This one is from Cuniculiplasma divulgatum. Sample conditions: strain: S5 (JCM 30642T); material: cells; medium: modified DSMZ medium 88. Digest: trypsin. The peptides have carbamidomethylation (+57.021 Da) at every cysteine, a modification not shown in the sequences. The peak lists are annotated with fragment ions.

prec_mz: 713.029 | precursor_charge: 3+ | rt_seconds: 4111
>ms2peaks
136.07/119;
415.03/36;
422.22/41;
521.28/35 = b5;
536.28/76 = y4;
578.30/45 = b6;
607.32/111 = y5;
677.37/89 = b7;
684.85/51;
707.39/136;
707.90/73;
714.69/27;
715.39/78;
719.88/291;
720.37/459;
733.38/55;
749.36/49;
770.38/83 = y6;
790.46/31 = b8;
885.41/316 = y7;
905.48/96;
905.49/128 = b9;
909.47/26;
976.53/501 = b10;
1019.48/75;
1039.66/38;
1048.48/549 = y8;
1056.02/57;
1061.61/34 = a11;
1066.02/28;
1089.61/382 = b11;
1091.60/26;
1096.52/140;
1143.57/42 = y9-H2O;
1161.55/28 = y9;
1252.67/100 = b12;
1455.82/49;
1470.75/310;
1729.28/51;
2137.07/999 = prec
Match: VANHVGVIDALYDYANFQK
Match confidence: 99%
Modified residues: none
Formula: C98H145N25O29
Calculated monoisotopic mass: 2136.0640 Da
Intensity explained: 61%
Cleavages seen: 11 of 18
From protein: Vitamin B12-dependent ribonucleotide reductase (CPM_1941, A0A1N5WV52)
Protein positions: 144-162
Precursor neutral mass: 2136.065 Da
Order not shown by the fragments: V1-V5, N16-K19